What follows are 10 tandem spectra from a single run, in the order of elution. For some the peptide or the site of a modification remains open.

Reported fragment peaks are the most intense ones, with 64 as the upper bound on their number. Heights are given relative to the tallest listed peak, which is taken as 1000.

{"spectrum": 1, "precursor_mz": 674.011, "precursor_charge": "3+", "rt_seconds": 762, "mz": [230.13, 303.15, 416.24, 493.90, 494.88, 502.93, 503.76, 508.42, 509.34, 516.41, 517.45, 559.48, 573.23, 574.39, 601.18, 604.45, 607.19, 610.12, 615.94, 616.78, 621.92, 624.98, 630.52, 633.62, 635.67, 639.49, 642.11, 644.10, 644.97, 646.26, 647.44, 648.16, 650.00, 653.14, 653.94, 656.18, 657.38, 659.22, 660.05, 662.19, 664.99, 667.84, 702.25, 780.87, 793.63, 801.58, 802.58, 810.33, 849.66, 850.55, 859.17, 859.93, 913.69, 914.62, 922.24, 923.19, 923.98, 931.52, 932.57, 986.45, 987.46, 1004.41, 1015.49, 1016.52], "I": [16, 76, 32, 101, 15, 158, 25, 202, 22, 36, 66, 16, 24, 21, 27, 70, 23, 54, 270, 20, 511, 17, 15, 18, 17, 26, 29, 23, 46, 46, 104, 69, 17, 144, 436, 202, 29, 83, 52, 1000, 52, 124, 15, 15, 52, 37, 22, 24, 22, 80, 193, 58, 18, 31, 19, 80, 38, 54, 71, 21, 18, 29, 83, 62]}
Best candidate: (tmt)-GETGLRGDTGNTGRDGAR at M+1, probability 0.80
Peaks accounted for:
y3 303.15
b2 416.24
y10-H2O++ 493.90
y10++ 502.93
b8++ 508.42
b3 517.45
b17+++ 615.94
prec-H2O+++ 667.84
b14++ 801.58
b15++ 859.17
b17++ 923.19
y10 1004.41
b8 1015.49
b8 isotope 1016.52

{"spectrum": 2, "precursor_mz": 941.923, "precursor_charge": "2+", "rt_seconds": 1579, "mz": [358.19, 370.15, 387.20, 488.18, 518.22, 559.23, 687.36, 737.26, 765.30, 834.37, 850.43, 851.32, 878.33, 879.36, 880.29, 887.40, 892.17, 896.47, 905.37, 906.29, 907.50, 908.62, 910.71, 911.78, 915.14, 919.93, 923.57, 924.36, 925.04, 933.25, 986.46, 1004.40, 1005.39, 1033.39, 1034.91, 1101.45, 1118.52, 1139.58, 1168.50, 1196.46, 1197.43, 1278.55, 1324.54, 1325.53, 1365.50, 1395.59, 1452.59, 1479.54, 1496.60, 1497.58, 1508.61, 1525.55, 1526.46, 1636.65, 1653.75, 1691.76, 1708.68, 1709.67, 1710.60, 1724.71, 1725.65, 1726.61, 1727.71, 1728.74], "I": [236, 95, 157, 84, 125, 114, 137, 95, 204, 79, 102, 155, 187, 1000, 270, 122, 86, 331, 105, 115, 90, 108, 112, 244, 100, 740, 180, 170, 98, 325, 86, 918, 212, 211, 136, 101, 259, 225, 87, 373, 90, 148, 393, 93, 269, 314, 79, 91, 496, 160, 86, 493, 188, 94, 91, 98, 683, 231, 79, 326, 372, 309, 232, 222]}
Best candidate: (tmt)-QC(cam)SC(cam)NPGYQATPDR, probability 0.99
From protein: Fibrillin-2 (Fbn2, Q61555); Protein positions: 1217-1230; Order taken from the database: P6-G7, P12-D13
Peaks accounted for:
b1 358.19
y3-NH3 370.15
y3 387.20
y4 488.18
b2 518.22
y5 559.23
y6 687.36
a4 737.26
b4 765.30
y7 850.43
a5 851.32
b5 879.36
b5 isotope 880.29
prec-H2O++ 933.25
y9-H2O 986.46
y9 1004.40
y9 isotope 1005.39
b7 1033.39
y10-NH3 1101.45
y10 1118.52
a8 1168.50
b8 1196.46
b8 isotope 1197.43
y11 1278.55
b9 1324.54
b9 isotope 1325.53
y12 1365.50
b10 1395.59
b11-NH3 1479.54
b11 1496.60
b11 isotope 1497.58
y13-NH3 1508.61
y13 1525.55
y13 isotope 1526.46
b13 1708.68
b13 isotope 1709.67

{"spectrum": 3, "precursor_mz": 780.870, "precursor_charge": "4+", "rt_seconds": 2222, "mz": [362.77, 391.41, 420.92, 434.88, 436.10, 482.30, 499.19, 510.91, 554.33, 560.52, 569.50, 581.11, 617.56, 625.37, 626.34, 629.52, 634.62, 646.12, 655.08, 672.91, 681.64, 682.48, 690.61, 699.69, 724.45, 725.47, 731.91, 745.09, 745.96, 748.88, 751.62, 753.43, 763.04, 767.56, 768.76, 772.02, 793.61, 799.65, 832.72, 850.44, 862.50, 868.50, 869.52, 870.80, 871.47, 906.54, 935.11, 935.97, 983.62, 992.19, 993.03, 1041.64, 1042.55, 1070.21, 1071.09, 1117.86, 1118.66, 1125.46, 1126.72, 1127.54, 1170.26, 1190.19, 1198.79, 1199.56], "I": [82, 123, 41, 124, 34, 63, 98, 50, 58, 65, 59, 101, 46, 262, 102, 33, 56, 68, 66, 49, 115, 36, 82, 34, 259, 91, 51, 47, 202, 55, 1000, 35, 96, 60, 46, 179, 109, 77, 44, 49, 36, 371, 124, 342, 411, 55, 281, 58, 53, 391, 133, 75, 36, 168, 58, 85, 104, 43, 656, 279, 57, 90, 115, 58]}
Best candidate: none found

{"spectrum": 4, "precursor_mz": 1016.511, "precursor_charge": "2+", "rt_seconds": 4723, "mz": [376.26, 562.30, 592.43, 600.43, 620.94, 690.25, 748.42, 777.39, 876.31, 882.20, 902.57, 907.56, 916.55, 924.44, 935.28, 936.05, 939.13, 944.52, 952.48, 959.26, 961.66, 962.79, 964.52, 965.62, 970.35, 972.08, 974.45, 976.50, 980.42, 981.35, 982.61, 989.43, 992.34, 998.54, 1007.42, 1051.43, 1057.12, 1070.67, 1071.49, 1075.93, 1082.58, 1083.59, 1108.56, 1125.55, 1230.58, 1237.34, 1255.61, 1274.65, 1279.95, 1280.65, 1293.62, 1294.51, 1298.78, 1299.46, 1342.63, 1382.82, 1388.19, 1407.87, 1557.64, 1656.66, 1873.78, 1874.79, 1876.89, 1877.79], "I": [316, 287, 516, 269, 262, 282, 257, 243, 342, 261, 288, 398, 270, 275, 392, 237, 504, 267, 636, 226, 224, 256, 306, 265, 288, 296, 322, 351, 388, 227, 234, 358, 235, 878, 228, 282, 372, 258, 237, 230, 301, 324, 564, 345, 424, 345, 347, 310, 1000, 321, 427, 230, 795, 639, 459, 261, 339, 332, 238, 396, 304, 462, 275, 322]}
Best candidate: (tmt)-SQGGMSFGSGGGSGSSVK(tmt), probability 0.99
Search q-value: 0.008; From protein: Keratin, type II cytoskeletal 5 (Krt5, Q922U2); Protein positions: 549-566; Order taken from the database: S1-M5, G8-S9, G11-S15
Peaks accounted for:
y1 376.26
y3 562.30
b5 690.25
b6 777.39
y8 907.56
b7 924.44
y9 964.52
prec-H2O++ 1007.42
b9-NH3 or y10 1051.43
y11 1108.56
b10 1125.55
y12 1255.61
y13 1342.63
b16 1557.64
b17 1656.66

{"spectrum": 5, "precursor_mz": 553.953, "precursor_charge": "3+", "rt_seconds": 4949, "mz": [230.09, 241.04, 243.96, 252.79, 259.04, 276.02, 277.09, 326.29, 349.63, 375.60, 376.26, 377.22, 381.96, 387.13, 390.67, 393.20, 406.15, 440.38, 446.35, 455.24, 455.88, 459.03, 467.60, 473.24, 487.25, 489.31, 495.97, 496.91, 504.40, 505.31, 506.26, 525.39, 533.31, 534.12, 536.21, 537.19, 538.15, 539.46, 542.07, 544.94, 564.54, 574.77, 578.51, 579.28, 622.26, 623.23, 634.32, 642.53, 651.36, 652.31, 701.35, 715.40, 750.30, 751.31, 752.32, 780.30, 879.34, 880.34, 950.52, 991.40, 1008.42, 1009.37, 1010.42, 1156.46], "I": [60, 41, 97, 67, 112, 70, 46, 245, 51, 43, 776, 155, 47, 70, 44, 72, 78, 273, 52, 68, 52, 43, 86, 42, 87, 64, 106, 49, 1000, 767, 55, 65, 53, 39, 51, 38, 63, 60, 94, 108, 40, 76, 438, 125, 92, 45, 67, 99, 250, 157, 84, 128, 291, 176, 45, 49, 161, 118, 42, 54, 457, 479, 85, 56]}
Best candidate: (tmt)-NDYQEEFQK(tmt) at M+1, probability 0.99
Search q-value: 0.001; From protein: Aminopeptidase B (Rnpep, Q8VCT3); Protein positions: 582-590; Order taken from the database: N1-Y3
Peaks accounted for:
y2++ 252.79
y3++ 326.29
b4++ 375.60
y1 376.26
y1 isotope 377.22
y4++ 390.67
b5++ 440.38
y5++ 455.24
y2-NH3 487.25
b6-H2O++ 495.97
y2 504.40
b7++ 578.51
b3 622.26
b3 isotope 623.23
y3-NH3 634.32
b8++ 642.53
y3 651.36
b4 750.30
b4 isotope 751.31
y4 780.30
b5 879.34
b6-NH3 991.40
b6 1008.42

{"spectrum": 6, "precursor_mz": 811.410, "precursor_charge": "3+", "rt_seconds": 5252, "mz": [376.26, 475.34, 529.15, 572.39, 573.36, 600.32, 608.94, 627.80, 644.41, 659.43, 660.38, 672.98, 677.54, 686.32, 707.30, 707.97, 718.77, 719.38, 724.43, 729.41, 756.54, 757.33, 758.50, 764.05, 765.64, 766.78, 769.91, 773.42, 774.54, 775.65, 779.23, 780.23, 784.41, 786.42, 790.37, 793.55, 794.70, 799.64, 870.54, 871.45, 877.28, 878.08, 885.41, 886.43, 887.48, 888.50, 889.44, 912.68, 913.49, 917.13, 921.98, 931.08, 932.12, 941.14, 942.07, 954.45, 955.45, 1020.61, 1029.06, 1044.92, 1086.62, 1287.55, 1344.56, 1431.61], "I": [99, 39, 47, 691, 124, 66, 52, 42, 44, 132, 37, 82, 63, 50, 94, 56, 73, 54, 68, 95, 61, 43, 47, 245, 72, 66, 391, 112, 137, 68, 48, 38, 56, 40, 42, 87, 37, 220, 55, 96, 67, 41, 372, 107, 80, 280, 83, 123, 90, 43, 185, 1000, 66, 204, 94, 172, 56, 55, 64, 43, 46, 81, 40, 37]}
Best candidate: (tmt)-NQQEGVC(cam)P(ox)EGSIDNSPVK(tmt), probability 0.75
Peaks accounted for:
y1 376.26
y2 475.34
y3 572.39
b3 600.32
b9++ 644.41
y4 659.43
y4 isotope 660.38
b10++ 672.98
b11-H2O++ 707.30
b4 729.41
y5-NH3 756.54
b12-H2O++ 764.05
y5 773.42
y12++ 774.54
b5 786.42
y6-H2O 870.54
y6-NH3 871.45
b6 885.41
b6 isotope 886.43
y6 888.50
y6 isotope 889.44
y15++ 917.13
b15-H2O++ 921.98
b15++ 931.08
b17++ 1029.06
y17++ 1044.92
b9 1287.55
b10 1344.56
b11 1431.61

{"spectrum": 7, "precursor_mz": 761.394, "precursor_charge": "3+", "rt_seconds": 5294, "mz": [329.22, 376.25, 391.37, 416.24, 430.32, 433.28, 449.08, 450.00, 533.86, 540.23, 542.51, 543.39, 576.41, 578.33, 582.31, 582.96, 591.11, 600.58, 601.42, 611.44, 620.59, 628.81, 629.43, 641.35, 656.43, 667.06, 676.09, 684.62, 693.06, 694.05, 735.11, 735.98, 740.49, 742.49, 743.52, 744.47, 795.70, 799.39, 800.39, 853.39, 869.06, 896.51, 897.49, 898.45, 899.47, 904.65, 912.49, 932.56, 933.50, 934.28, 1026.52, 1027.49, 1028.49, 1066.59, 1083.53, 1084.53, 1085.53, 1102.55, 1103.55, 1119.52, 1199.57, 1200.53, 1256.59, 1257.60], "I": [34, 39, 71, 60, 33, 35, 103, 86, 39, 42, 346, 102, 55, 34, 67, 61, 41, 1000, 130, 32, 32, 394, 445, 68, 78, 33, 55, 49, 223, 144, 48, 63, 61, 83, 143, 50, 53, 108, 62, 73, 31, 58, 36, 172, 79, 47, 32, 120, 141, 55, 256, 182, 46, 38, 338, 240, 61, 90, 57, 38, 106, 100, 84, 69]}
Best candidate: (tmt)-GEPGATGVQGPP(ox)GP(ox)AGEEGK(tmt), probability 0.70
Peaks accounted for:
y1 376.25
y2 433.28
b10++ 542.51
y10++ 600.58
y11++ 628.81
b5 641.35
y12++ 693.06
y13++ or b6 742.49
b7 799.39
b7 isotope 800.39
b8 898.45
b8 isotope 899.47
y7 932.56
b9 1026.52
b9 isotope 1027.49
b10 1083.53
y9 1102.55
y9 isotope 1103.55
y10 1199.57
y10 isotope 1200.53
y11 1256.59
y11 isotope 1257.60

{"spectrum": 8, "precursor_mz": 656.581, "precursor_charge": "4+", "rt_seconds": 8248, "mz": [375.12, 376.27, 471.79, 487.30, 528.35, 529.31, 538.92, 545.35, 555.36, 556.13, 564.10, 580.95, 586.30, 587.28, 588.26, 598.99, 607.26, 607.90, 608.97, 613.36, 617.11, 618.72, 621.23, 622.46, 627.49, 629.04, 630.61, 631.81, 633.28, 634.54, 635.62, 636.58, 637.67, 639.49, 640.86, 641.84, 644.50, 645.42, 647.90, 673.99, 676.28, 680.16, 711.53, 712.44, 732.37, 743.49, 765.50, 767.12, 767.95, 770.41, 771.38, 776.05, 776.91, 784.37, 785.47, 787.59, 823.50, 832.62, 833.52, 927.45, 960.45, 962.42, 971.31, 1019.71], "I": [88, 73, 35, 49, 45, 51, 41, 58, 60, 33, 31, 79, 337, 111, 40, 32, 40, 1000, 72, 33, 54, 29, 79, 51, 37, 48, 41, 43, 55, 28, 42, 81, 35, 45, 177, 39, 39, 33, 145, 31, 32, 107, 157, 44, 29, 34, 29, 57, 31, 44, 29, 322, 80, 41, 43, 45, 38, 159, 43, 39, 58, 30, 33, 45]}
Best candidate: (tmt)-QEVPSW(kyn)LENM(ox)AFEHHYK(tmt), probability 0.90
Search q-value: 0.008; Order taken from the database: Q1-E2, N9-K17
Peaks accounted for:
b2 487.30
b3 586.30
b3 isotope 587.28
y13+++ 647.90
y14+++ 680.16
y9++ 711.53
b5 770.41
y10++ 776.05
y11++ or b12-H2O++ 832.62
b6 960.45

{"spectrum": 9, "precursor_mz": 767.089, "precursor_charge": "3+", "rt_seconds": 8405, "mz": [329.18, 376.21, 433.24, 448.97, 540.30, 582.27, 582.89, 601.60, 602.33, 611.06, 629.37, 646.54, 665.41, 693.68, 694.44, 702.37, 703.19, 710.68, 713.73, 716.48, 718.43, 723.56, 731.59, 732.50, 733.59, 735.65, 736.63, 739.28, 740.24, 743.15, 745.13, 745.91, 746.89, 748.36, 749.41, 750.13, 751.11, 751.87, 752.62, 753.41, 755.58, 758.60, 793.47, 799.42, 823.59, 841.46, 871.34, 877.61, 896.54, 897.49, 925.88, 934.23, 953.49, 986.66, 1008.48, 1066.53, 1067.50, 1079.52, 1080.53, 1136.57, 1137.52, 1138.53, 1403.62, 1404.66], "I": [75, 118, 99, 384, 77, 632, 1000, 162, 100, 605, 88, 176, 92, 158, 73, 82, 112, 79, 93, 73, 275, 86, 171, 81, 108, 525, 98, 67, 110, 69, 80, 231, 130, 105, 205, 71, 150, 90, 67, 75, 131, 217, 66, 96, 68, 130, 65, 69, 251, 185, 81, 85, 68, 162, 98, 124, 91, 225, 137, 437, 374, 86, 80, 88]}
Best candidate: not identified

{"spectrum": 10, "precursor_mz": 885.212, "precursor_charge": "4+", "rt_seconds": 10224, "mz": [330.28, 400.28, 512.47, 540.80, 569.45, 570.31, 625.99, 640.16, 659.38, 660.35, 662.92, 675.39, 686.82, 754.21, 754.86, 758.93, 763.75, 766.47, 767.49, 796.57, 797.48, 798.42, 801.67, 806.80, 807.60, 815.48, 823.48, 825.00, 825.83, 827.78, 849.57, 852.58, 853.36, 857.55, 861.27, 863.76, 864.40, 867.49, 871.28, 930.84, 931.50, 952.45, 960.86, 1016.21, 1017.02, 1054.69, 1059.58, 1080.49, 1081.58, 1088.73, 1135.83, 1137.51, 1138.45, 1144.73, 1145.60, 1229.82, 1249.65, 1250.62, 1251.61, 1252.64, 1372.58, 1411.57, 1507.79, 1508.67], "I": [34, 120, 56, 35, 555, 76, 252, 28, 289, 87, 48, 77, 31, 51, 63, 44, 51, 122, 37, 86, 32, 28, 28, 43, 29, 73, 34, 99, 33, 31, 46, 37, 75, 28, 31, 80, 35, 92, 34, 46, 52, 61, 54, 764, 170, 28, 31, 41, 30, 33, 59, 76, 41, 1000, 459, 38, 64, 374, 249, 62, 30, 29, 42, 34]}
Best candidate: (tmt)-GIP(ox)GPVGEQGLP(ox)GSP(ox)GPDGPP(ox)GPM(ox)GPPGLP(ox)GLK(tmt), probability 0.50; (tmt)-GIP(ox)GPVGEQGLP(ox)GSP(ox)GPDGPP(ox)GP(ox)MGPPGLP(ox)GLK(tmt), probability 0.15
Same sequence; the site is what is uncertain.
Peaks accounted for for the first candidate:
y4++ 330.28
b2 400.28
b10++ 569.45
b11++ 625.99
y4 659.38
y4 isotope 660.35
y11++ 662.92
b6 766.47
b6 isotope 767.49
y14++ 796.57
b7 823.48
y15++ 825.00
b8 952.45
y19++ 1016.21
y20++ 1059.58
b10 1137.51
b10 isotope 1138.45
y22++ 1144.73
b11 1250.62
b11 isotope 1251.61
b14 1507.79
b14 isotope 1508.67

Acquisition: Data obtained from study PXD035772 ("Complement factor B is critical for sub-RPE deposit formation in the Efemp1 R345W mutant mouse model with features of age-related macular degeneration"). The sample was taken from Mus musculus. Enzyme: trypsin. Fragmentation by CID; spectra measured on Orbitrap Fusion Lumos. MS2 resolution: low (0.5 m/z tolerance).